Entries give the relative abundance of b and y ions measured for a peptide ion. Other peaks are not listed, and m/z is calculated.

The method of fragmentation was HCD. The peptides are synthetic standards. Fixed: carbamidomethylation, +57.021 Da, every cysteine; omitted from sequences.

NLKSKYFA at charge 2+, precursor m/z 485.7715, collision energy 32
- mz[228.134]=240 <b2>
- mz[237.123]=560 <y2>
- mz[356.229]=50 <b3>
- mz[367.713]=50 <b6(2+)>
- mz[372.208]=210 <y6(2+)>
- mz[400.187]=100 <y3>
- mz[428.750]=230 <y7(2+)>
- mz[441.248]=100 <b7(2+)>
- mz[443.261]=110 <b4>
- mz[528.282]=130 <y4>
- mz[571.356]=120 <b5>
- mz[615.314]=520 <y5>
- mz[734.420]=160 <b6>
- mz[743.409]=1000 <y6>
- mz[856.493]=90 <y7>

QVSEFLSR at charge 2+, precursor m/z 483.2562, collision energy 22
- mz[175.119]=110 <y1>
- mz[228.134]=520 <b2>
- mz[261.655]=20 <y4(2+)>
- mz[262.151]=780 <y2>
- mz[315.166]=30 <b3>
- mz[326.177]=40 <y5(2+)>
- mz[369.693]=530 <y6(2+)>
- mz[375.235]=690 <y3>
- mz[419.227]=20 <y7(2+)>
- mz[444.209]=20 <b4>
- mz[522.303]=990 <y4>
- mz[651.346]=190 <y5>
- mz[738.378]=1000 <y6>
- mz[837.446]=50 <y7>

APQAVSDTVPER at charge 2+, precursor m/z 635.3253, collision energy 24
- mz[169.097]=100 <b2>
- mz[175.119]=40 <y1>
- mz[297.156]=180 <b3>
- mz[368.193]=350 <b4>
- mz[401.214]=480 <y3>
- mz[467.261]=440 <b5>
- mz[500.283]=80 <y4>
- mz[551.280]=130 <y10(2+)>
- mz[554.293]=70 <b6>
- mz[599.807]=810 <y11(2+)>
- mz[601.330]=180 <y5>
- mz[669.320]=60 <b7>
- mz[716.357]=180 <y6>
- mz[770.368]=50 <b8>
- mz[803.389]=1000 <y7>
- mz[869.436]=120 <b9>
- mz[902.458]=480 <y8>
- mz[973.495]=480 <y9>
- mz[1101.553]=250 <y10>

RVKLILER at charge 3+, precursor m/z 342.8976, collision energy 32
- mz[175.119]=700 <y1>
- mz[249.182]=190 <b4(2+)>
- mz[256.177]=150 <b2>
- mz[304.162]=250 <y2>
- mz[384.272]=580 <b3>
- mz[417.246]=1000 <y3>
- mz[497.356]=230 <b4>
- mz[530.330]=490 <y4>
- mz[610.440]=30 <b5>
- mz[643.414]=100 <y5>

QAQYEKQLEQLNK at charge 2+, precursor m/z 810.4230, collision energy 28
- mz[200.103]=333 <b2>
- mz[261.156]=1000 <y2>
- mz[328.162]=500 <b3>
- mz[374.240]=500 <y3>
- mz[502.298]=500 <y4>
- mz[631.341]=333 <y5>
- mz[710.875]=667 <y11(2+)>
- mz[744.425]=333 <y6>
- mz[746.394]=333 <y12(2+)>
- mz[872.484]=500 <y7>
- mz[1000.579]=667 <y8>
- mz[1118.548]=333 <b9>
- mz[1129.621]=500 <y9>
- mz[1246.606]=167 <b10>
- mz[1292.684]=833 <y10>
- mz[1359.690]=167 <b11>
- mz[1420.743]=167 <y11>

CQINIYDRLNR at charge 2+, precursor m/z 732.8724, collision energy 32
- mz[175.119]=790 <y1>
- mz[289.096]=1000 <b2>
- mz[289.162]=70 <y2>
- mz[402.181]=350 <b3>
- mz[402.246]=210 <y3>
- mz[475.264]=100 <y7(2+)>
- mz[516.224]=190 <b4>
- mz[558.347]=590 <y4>
- mz[588.828]=170 <y9(2+)>
- mz[629.308]=140 <b5>
- mz[836.437]=100 <y6>
- mz[949.521]=70 <y7>
- mz[1063.564]=130 <y8>
- mz[1290.626]=200 <b10>

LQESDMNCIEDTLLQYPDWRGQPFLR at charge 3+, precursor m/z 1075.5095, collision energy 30
- mz[175.119]=180 <y1>
- mz[242.150]=1000 <b2>
- mz[371.193]=260 <b3>
- mz[458.225]=50 <b4>
- mz[530.296]=600 <y8(2+)>
- mz[532.324]=110 <y4>
- mz[573.251]=100 <b5>
- mz[587.809]=20 <y9(2+)>
- mz[636.336]=390 <y10(2+)>
- mz[704.292]=40 <b6>
- mz[717.404]=120 <y6>
- mz[717.867]=500 <y11(2+)>
- mz[781.897]=330 <y12(2+)>
- mz[818.335]=50 <b7>
- mz[838.439]=270 <y13(2+)>
- mz[894.981]=160 <y14(2+)>
- mz[945.505]=810 <y15(2+)>
- mz[978.366]=40 <b8>
- mz[1003.018]=390 <y16(2+)>
- mz[1059.585]=680 <y8>
- mz[1067.539]=710 <y17(2+)>
- mz[1124.081]=400 <y18(2+)>
- mz[1204.097]=440 <y19(2+)>
- mz[1261.118]=540 <y20(2+)>
- mz[1271.664]=20 <y10>
- mz[1326.639]=320 <y21(2+)>
- mz[1384.152]=190 <y22(2+)>
- mz[1427.668]=360 <y23(2+)>
- mz[1492.189]=410 <y24(2+)>
- mz[1549.651]=20 <b13>

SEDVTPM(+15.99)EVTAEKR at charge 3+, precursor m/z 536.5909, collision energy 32
- mz[175.119]=50 <y1>
- mz[217.082]=270 <b2>
- mz[302.674]=10 <y5(2+)>
- mz[303.214]=100 <y2>
- mz[332.109]=210 <b3>
- mz[431.177]=20 <b4>
- mz[432.257]=20 <y3>
- mz[490.247]=70 <y8(2+)>
- mz[503.294]=50 <y4>
- mz[532.225]=20 <b5>
- mz[538.774]=1000 <y9(2+)>
- mz[589.298]=320 <y10(2+)>
- mz[604.341]=180 <y5>
- mz[638.832]=30 <y11(2+)>
- mz[696.345]=100 <y12(2+)>
- mz[703.410]=80 <y6>
- mz[832.452]=110 <y7>
- mz[979.488]=40 <y8>
- mz[1076.541]=120 <y9>
- mz[1177.588]=10 <y10>

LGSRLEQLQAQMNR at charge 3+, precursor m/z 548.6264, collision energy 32
- mz[171.113]=50 <b2>
- mz[175.119]=120 <y1>
- mz[258.145]=30 <b3>
- mz[274.634]=20 <y4(2+)>
- mz[289.162]=80 <y2>
- mz[310.153]=10 <y5(2+)>
- mz[328.690]=20 <b6(2+)>
- mz[392.719]=230 <b7(2+)>
- mz[414.246]=50 <b4>
- mz[420.202]=230 <y3>
- mz[449.261]=60 <b8(2+)>
- mz[513.291]=40 <b9(2+)>
- mz[527.330]=30 <b5>
- mz[548.261]=760 <y4>
- mz[619.298]=1000 <y5>
- mz[656.373]=270 <b6>
- mz[678.359]=20 <b12(2+)>
- mz[693.867]=10 <y11(2+)>
- mz[737.383]=90 <y12(2+)>
- mz[747.357]=500 <y6>
- mz[765.894]=280 <y13(2+)>
- mz[784.431]=700 <b7>
- mz[860.441]=100 <y7>
- mz[897.515]=250 <b8>
- mz[1025.574]=50 <b9>
- mz[1096.611]=20 <b10>

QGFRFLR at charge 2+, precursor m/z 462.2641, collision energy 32
- mz[175.119]=1000 <y1>
- mz[288.203]=222 <y2>
- mz[398.235]=56 <y6(2+)>
- mz[435.271]=556 <y3>
- mz[489.257]=111 <b4>
- mz[636.325]=111 <b5>
- mz[749.409]=222 <b6>

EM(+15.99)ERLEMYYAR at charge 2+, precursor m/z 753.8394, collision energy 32
- mz[175.119]=1000 <y1>
- mz[246.156]=111 <y2>
- mz[409.219]=222 <y3>
- mz[551.279]=333 <y8(2+)>
- mz[572.283]=222 <y4>
- mz[689.318]=222 <y10(2+)>
- mz[703.323]=333 <y5>
- mz[832.366]=222 <y6>
- mz[945.450]=333 <y7>
- mz[1098.459]=111 <b8>